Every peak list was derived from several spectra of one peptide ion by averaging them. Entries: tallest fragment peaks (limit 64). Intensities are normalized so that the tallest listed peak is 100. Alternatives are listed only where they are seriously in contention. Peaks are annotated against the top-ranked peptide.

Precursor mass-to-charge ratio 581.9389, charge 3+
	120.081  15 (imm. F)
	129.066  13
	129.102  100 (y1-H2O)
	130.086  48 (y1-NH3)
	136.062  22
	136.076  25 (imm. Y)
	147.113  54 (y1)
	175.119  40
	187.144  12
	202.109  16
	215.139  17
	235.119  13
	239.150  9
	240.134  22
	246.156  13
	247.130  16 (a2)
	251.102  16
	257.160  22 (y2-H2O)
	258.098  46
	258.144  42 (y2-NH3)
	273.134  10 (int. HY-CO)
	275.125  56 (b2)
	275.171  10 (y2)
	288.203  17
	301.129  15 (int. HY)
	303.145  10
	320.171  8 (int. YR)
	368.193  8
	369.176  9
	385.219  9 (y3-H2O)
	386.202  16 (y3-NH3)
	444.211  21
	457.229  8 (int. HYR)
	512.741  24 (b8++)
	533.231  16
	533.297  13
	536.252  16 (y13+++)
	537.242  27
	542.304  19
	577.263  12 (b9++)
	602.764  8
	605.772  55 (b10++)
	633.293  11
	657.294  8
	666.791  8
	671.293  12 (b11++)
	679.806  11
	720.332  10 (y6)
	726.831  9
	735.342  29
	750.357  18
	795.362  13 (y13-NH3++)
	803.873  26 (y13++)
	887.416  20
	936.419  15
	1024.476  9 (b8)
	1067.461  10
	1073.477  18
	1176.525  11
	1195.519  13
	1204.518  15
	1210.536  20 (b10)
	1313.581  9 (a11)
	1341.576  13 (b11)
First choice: HHYRPAFDEGMQQK
How sure: 99%
Also possible: nothing close
Calculated mass: 1742.7947 Da; Backbone bonds with an ion: 8 of 13; Taxon: Escherichia coli; Residues the ladder does not order: Y3-D8

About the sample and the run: The sample material stems from Escherichia coli. Fragment ions were generated by HCD.